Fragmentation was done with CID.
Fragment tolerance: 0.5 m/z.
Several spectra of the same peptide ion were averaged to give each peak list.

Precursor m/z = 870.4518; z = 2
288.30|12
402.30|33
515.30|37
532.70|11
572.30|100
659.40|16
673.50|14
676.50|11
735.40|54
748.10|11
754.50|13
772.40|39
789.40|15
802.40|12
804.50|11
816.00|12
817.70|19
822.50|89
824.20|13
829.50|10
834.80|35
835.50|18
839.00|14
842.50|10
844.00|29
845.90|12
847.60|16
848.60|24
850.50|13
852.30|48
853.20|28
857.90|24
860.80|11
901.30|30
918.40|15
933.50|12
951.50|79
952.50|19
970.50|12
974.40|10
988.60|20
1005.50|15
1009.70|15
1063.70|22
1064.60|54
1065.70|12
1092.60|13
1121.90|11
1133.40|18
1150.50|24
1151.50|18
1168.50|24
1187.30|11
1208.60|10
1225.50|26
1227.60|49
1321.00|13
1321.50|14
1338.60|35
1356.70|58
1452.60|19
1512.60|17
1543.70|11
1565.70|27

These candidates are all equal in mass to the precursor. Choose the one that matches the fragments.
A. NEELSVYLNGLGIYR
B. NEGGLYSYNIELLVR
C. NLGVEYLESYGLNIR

Selected: C, NLGVEYLESYGLNIR. Matched b and y ions by option: 2 for A, 1 for B and 21 for C.

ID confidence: high, 99%
Ions assigned: y5 572.30; y7 822.50; y8 951.50; y11 1356.70; y9 1064.60; y6 735.40; y10 1227.60; b7-NH3 772.40; y4 515.30; b12 1338.60; y3 402.30; b14 1565.70; b11 1225.50; b10 1168.50; b10-H2O 1150.50; y8 13C 952.50; b13 1452.60; y13 1512.60; b6-NH3 659.40; b7 789.40; b9 1005.50; b8 918.40; y9 13C 1065.70; y8-H2O 933.50; y2 288.30; y9 2+ 532.70; y14-H2O 2+ or y7-H2O 804.50; b11-NH3 1208.60